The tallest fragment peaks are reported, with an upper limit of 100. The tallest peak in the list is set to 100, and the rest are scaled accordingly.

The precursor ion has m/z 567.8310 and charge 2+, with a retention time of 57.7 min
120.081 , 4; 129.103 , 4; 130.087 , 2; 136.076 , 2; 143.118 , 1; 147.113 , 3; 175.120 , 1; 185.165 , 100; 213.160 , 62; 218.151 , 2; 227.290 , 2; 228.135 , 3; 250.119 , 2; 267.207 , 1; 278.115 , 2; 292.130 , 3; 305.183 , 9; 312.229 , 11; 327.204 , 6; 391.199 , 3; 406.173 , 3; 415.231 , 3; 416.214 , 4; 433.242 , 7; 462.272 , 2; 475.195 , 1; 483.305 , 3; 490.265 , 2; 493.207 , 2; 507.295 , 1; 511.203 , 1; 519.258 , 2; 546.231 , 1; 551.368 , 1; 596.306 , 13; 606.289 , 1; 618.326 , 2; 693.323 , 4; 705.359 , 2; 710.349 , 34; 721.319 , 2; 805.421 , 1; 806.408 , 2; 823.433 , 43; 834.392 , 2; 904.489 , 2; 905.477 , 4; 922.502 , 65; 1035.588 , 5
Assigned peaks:
147.113: y1
218.151: y2
305.183: y3
433.242: y4
596.306: y5
710.349: y6
823.433: y7
922.502: y8
1035.588: y9
213.160: b2
312.229: b3
129.103: y1-H2O
130.087: y1-NH3
415.231: y4-H2O
416.214: y4-NH3
693.323: y6-NH3
805.421: y7-H2O
806.408: y7-NH3
904.489: y8-H2O
905.477: y8-NH3
185.165: a2
228.135: int. LN
250.119: int. NY-CO
278.115: int. NY
292.130: int. YQ
327.204: int. VLN
391.199: int. LNY
406.173: int. NYQ
490.265: int. VLNY
493.207: int. NYQS
519.258: int. LNYQ
136.076: imm Y
Peptide call: VIVLNYQSAK (confidence 0.99)
Mods: none
Formula: C52H87N13O15
Calculated monoisotopic mass: 1133.6445 Da
Mass error: +2.6 ppm
Share of listed intensity explained: 93%
Backbone bonds with an ion: 9 of 9
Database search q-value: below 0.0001
Neutral mass: 1133.647 Da
Stretches of unproven order: none

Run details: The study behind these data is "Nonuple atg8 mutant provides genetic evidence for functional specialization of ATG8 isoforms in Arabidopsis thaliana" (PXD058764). Origin (species): Arabidopsis thaliana. Sample conditions: strain: Col-0; material: seedlings, 7-day-old; extract: streptavidin pull-down of biotinylated proteins, on-bead trypsin digest. The protein sample was treated with trypsin for digestion. Mass spectrometer Orbitrap Exploris 480, fragmentation HCD.